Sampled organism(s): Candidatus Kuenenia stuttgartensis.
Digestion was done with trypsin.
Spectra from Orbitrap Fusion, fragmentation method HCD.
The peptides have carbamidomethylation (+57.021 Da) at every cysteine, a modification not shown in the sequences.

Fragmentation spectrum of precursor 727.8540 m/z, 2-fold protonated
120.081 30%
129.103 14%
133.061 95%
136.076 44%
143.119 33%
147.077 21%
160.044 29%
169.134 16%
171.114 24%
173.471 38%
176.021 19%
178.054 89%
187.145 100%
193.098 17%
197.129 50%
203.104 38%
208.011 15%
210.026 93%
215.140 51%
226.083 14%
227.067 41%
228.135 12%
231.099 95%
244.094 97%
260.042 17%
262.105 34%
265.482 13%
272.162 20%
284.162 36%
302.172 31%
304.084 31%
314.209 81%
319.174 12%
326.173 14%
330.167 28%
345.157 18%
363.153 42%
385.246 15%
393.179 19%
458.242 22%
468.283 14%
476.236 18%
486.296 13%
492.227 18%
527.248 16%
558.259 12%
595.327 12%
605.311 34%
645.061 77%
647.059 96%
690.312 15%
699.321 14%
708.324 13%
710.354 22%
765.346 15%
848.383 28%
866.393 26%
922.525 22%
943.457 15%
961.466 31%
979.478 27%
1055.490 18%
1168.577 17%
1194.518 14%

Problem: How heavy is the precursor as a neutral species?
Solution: With 1.00728 as the proton mass, (m/z − 1.00728) × 2 = 1453.693 Da.

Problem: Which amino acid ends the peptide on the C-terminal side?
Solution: That is asparagine (N).

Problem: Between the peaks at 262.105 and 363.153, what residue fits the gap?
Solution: The residue mass of threonine (T) is 101.048, which matches the gap of 101.048.

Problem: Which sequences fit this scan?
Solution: TLDSAGYTGLLTEN (confidence 99%)

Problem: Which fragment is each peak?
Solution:
y1+ 133.061
immonium Y 136.076
a2+ 187.145
b2-H2O+ 197.129
b2+ 215.140
y2-H2O+ 244.094
y2+ 262.105
internal TGL 272.162
a3+ 302.172
b3+ 330.167
y3+ 363.153
internal TGLL 385.246
internal AGYT 393.179
y4+ 476.236
b6-H2O+ 527.248
b7-H2O+ 690.312
b7+ 708.324
b9-H2O+ 848.383
b9+ 866.393
b10-H2O+ 961.466
b10+ 979.478

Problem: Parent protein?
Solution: Multifunctional fusion protein (secF, A0A6G7GKN5, Kuenenia stuttgartiensis), residues 907 to 920 (not unique: other genes encoding it, 1).

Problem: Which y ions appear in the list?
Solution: y1, y2, y3 and y4.